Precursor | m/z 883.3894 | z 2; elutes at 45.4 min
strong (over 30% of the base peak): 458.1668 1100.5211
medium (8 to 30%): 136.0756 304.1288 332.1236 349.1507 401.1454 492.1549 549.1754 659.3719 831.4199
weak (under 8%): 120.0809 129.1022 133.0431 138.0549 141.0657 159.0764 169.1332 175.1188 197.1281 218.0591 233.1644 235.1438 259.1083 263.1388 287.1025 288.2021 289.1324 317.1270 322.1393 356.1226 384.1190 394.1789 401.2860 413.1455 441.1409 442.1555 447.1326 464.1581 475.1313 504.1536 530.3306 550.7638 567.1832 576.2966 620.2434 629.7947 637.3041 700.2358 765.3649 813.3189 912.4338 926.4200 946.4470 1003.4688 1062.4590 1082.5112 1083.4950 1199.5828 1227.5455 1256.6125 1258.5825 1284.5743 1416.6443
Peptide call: E[Carbamidomethyl]YC[Carbamidomethyl]GVPGDGDEELLR
Confidence: low
Alternatives: [Carbamidomethyl]-EYC[Carbamidomethyl]GVPGDGDEELLR (very low)
Peak assignments (best match): immonium C(cam) = 133.0431; immonium Y = 136.0756; a1 = 159.0764; internal-VP-CO = 169.1332; y1 = 175.1188; internal-VP = 197.1281; internal-C[Carbamidomethyl]G = 218.0591; y2 = 288.2021; internal-C[Carbamidomethyl]GV = 317.1270; a2 = 322.1393; b2-H2O = 332.1236; y3 = 401.2860; internal-PGDGD = 442.1555; b3-H2O = 492.1549; y4 = 530.3306; b4-H2O = 549.1754; y10^2+ = 550.7638; b4 = 567.1832; y5 = 659.3719; y7 = 831.4199; y8 = 946.4470; y9 = 1003.4688; y10-H2O = 1082.5112; y10-NH3 = 1083.4950; y10 = 1100.5211; y11 = 1199.5828; y12 = 1256.6125; y13 = 1416.6443

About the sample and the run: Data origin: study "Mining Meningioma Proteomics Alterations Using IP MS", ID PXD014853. Sample: Homo sapiens. Conditions of this sample: material: brain tumor tissue lysate; treatment: immunoprecipitation with anti-ANXA2 antibody; extract: ANXA2 immunoprecipitate, SDS-PAGE separated. Proteins were cut into peptides with trypsin. The fragmentation method was HCD, and the measurements were made on Q Exactive.